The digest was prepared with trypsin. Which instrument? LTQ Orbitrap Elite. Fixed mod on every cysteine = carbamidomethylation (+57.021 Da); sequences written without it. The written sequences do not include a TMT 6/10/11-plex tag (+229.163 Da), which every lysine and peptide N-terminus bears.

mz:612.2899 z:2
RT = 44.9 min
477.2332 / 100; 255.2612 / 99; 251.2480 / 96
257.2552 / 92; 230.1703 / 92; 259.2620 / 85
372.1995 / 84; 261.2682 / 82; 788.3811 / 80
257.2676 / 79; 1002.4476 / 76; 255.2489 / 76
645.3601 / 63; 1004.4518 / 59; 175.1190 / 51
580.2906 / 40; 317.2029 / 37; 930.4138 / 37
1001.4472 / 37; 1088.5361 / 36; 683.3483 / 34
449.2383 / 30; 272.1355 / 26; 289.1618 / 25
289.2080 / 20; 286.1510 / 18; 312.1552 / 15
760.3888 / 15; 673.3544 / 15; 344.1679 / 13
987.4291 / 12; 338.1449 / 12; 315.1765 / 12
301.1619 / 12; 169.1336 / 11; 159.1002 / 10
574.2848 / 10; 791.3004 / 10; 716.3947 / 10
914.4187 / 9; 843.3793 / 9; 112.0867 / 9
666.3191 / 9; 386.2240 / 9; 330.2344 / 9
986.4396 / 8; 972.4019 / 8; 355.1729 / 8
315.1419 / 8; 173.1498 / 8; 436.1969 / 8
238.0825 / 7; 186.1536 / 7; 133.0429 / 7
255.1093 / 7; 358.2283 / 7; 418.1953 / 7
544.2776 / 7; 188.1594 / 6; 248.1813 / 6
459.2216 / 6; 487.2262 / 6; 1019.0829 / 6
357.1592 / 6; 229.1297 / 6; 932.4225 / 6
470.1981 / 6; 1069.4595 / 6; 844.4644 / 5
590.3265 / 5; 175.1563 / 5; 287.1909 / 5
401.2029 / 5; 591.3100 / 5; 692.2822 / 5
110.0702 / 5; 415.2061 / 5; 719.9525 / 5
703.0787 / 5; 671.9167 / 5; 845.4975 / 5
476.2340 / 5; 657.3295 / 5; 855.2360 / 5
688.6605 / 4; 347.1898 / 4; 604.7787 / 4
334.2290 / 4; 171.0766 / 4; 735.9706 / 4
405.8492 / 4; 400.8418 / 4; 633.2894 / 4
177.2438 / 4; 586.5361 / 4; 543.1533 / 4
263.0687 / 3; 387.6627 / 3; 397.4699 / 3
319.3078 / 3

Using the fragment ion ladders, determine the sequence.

Precursor m/z 612.2899 at 2+ works out to 1222.565 Da neutral mass.

y series | from C-terminus | start H2O + H+ (19.018):
y1 175.1190: +156.1012 = R
y2 289.1618: +114.0428 = N
y3 436.1969: +147.0351 = M(+15.99)
From the last y ion to the intact peptide (MH+): 787.38 = a stretch of undetermined residues

b-ion ladder, read starting at the N-terminus, from a single proton (1.007):
b1 317.2029: +316.1956 = S with the terminal +229.16
b2 477.2332: +160.0303 = C(+57.02)
b3 574.2848: +97.0516 = P
b4 673.3544: +99.0696 = V
b5 788.3811: +115.0267 = D
Remaining mass between the last b ion and MH+ - H2O: 417.18 = a stretch of undetermined residues

Record: peptide SCPVDM[+15.9949]NR, matched; mass 1222.564 Da, calculated.

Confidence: secure, 99%
Labelled peaks: 175.1190 -> y1+; 289.1618 -> y2+; 436.1969 -> y3+; 317.2029 -> b1+; 477.2332 -> b2+; 574.2848 -> b3+; 673.3544 -> b4+; 788.3811 -> b5+; 272.1355 -> y2-NH3+; 372.1995 -> y3-CH4SO+; 487.2262 -> y4-CH4SO+; 683.3483 -> y6-CH4SO+; 843.3793 -> y7-CH4SO+; 459.2216 -> b2-H2O+; 289.2080 -> a1+; 449.2383 -> a2+; 645.3601 -> a4+; 760.3888 -> a5+; 580.2906 -> parent-CH4SO++; 112.0867 -> immonium R-NH3; 133.0429 -> immonium C(cam); 230.1703 -> cleaved tag